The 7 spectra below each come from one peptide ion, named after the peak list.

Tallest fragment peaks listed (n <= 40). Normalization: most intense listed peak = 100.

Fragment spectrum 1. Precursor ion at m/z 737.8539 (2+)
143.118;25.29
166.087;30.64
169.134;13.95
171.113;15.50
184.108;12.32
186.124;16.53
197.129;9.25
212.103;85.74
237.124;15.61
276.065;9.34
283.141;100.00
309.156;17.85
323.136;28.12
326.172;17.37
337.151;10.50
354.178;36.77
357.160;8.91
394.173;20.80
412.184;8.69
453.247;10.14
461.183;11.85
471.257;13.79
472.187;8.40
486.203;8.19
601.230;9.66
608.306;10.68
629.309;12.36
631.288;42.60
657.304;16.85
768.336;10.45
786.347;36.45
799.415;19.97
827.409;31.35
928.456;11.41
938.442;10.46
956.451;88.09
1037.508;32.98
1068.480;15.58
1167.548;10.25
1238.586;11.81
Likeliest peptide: AVGKDC[Carbamidomethyl]PVEPNAAF (confident)
Mass error: +0.7 ppm | From protein: Glutamate dehydrogenase (gdh-1, Q23621) | Residues: 458-471 | Organism: Caenorhabditis elegans | Order taken from the database: A1-V2, G3-D5, P7-V8, P10-N11
Annotation: 143.118: a2 | 166.087: y1 | 171.113: b2 | 237.124: y2 | 283.141: int PNA | 326.172: int PVE | 354.178: int PNAA | 357.160: int C[Carbamidomethyl]PV | 412.184: int EPNA | 453.247: b5-H2O | 461.183: int GKDC[Carbamidomethyl] | 471.257: b5 | 472.187: int DC[Carbamidomethyl]PV | 486.203: int C[Carbamidomethyl]PVE | 608.306: int PVEPNA | 631.288: b6 | 799.415: a8 | 827.409: b8 | 928.456: a9 | 938.442: b9-H2O | 956.451: b9 | 1167.548: b11 | 1238.586: b12

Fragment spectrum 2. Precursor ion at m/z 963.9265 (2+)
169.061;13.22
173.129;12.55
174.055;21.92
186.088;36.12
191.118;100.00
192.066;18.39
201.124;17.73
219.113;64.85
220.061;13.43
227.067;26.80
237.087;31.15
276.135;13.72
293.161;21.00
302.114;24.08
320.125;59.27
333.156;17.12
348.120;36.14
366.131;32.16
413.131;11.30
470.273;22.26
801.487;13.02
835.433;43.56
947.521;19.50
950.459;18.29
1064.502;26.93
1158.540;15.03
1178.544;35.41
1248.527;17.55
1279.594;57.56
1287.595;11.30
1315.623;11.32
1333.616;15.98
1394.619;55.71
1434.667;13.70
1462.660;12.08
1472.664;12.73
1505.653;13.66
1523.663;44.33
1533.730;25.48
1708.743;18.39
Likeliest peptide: AFGQEDTNNDRITVEW[Dioxidation] (probable)
Mass error: -0.4 ppm | Order taken from the database: A1-F2, I12-T13
Annotation: 173.129: int TV-CO | 186.088: int GQ | 191.118: a2 | 201.124: int TV | 219.113: b2 | 237.087: y1 | 276.135: b3 | 333.156: int FGQ | 348.120: y2-H2O | 366.131: y2 | 835.433: y6 | 950.459: y7 | 1064.502: y8 | 1178.544: y9 | 1248.527: b11 | 1279.594: y10 | 1394.619: y11 | 1434.667: a13 | 1462.660: b13 | 1505.653: y12-H2O | 1523.663: y12 | 1708.743: y14

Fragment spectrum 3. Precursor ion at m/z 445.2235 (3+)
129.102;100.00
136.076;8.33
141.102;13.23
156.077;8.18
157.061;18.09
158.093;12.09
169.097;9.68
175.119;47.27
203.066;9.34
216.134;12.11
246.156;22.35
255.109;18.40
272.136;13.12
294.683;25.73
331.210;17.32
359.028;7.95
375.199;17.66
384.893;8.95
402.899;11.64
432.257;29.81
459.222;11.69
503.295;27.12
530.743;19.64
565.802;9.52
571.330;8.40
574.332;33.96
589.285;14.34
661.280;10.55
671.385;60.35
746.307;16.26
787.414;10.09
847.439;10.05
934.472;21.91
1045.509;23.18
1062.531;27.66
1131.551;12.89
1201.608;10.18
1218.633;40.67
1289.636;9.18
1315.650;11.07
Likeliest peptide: DRQSGSDRTGVR (confident)
Mass error: -0.6 ppm | From protein: Hyaluronan/mRNA-binding protein domain-containing protein (vig-1, H2KYR1) | Residues: 181-192 | Organism: Caenorhabditis elegans | Order taken from the database: G5-D7
Annotation: 158.093: y1-NH3 | 175.119: y1 | 203.066: int SD | 255.109: b2-NH3 | 272.136: b2 | 294.683: y5^2 | 331.210: y3 | 432.257: y4 | 459.222: y9-NH3^2 | 530.743: b10^2 | 571.330: y5-NH3 | 746.307: b7 | 847.439: y8 | 934.472: y9 | 1045.509: y10-NH3 | 1062.531: y10 | 1201.608: y11-NH3 | 1218.633: y11

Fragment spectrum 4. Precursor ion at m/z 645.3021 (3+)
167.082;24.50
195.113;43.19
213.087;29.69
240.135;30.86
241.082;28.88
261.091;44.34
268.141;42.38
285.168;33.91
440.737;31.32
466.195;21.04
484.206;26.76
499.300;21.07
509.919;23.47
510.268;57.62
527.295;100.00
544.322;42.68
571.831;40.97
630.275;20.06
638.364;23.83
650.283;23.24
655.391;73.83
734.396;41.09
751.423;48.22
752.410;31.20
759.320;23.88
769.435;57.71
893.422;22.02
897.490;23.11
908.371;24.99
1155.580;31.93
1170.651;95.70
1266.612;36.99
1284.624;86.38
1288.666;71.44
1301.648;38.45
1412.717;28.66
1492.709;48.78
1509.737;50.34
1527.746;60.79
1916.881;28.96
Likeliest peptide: QRIEKNQEEEKDQEM (confident)
Mass error: -0.1 ppm | From protein: Vitellogenin-6 (vit-6, P18948) | Residues: 1528-1542 | Organism: Caenorhabditis elegans | Order taken from the database: Q1-R2, I3-E4, Q13-M15
Annotation: 261.091: y2-H2O | 268.141: b2-NH3 | 285.168: b2 | 440.737: b7-NH3^2 | 499.300: a4 | 510.268: b4-NH3 | 527.295: b4 | 638.364: b5-NH3 | 650.283: y5 | 655.391: b5 | 751.423: b6-H2O | 752.410: b6-NH3 | 769.435: b6 | 897.490: b7 | 908.371: y7 | 1155.580: b9 | 1266.612: b10-H2O | 1284.624: b10 | 1412.717: b11 | 1509.737: b12-H2O | 1527.746: b12

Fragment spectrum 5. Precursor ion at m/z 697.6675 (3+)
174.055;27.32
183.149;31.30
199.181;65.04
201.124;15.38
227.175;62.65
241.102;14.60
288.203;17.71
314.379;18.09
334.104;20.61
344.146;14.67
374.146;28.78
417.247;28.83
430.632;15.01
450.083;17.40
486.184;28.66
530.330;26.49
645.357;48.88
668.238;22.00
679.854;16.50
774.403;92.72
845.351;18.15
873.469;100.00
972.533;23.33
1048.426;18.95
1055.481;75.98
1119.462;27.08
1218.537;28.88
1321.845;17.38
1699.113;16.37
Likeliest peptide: DW[Dioxidation]TKPGDTDAVVEDIERL (probable)
Mass error: +0.1 ppm | From protein: NADH dehydrogenase [ubiquinone] 1 alpha subcomplex subunit 10, mitochondrial (nuo-4, Q21233) | Residues: 278-295 | Organism: Caenorhabditis elegans | Order taken from the database: D1-W2, T3-D9, R17-L18
Annotation: 288.203: y2 | 334.104: b2 | 344.146: int VED | 417.247: y3 | 486.184: int PGDTD | 530.330: y4 | 645.357: y5 | 774.403: y6 | 873.469: y7 | 972.533: y8 | 1048.426: b9 | 1119.462: b10 | 1218.537: b11

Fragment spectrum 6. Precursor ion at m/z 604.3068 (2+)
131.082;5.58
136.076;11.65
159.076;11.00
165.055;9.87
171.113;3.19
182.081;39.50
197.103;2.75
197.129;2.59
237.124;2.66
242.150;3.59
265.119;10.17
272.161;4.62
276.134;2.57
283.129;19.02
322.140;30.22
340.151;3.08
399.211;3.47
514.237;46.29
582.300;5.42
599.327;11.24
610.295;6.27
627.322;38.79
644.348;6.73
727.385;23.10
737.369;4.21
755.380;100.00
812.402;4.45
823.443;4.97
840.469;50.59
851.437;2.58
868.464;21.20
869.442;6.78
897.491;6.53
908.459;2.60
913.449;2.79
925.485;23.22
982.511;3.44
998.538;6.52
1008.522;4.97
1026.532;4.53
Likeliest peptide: GRGQDLQIGTY (confident)
Mass error: -0.2 ppm | From protein: NADH-ubiquinone oxidoreductase 75 kDa subunit, mitochondrial (nuo-5, Q9N4Y8) | Residues: 202-212 | Organism: Caenorhabditis elegans | Order taken from the database: G1-Q4
Annotation: 131.082: int GT-CO | 136.076: Imm-Y | 159.076: int GT | 171.113: int IG | 182.081: y1 | 197.103: b2-NH3 | 242.150: int LQ | 265.119: y2-H2O | 272.161: int IGT | 283.129: y2 | 322.140: y3-H2O | 340.151: y3 | 399.211: b4 | 514.237: b5 | 599.327: a6 | 610.295: b6-NH3 | 627.322: b6 | 727.385: a7 | 737.369: b7-H2O | 755.380: b7 | 840.469: a8 | 851.437: b8-NH3 | 868.464: b8 | 897.491: a9 | 908.459: b9-NH3 | 925.485: b9 | 998.538: a10 | 1008.522: b10-H2O | 1026.532: b10

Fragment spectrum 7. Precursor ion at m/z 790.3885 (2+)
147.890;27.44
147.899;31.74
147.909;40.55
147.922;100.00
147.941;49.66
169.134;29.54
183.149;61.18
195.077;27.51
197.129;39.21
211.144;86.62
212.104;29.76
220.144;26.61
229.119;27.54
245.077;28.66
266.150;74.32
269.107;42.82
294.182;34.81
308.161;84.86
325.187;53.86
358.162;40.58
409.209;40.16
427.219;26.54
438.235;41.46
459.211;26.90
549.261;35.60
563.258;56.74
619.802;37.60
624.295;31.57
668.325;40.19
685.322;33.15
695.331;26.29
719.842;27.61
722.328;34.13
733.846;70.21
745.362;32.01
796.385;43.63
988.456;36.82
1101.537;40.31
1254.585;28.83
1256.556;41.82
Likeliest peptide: NPLTDELTAADGSKF with an M+1 precursor (confident)
From protein: Probable aconitate hydratase, mitochondrial (aco-2, P34455) | Residues: 505-519 | Organism: Caenorhabditis elegans | Order taken from the database: N1-P2, T4-L7, A10-D11, G12-S13, K14-F15
Annotation: 195.077: b2-NH3 | 212.104: b2 | 294.182: y2 | 308.161: b3-NH3 | 325.187: b3 | 358.162: int DEL | 409.209: b4-NH3 | 427.219: int PLTD | 438.235: y4 | 459.211: int LTDE | 624.295: y6 | 695.331: y7 | 796.385: y8 | 1254.585: y12

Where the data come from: Taxonomy: Caenorhabditis elegans. The sample was digested using chymotrypsin.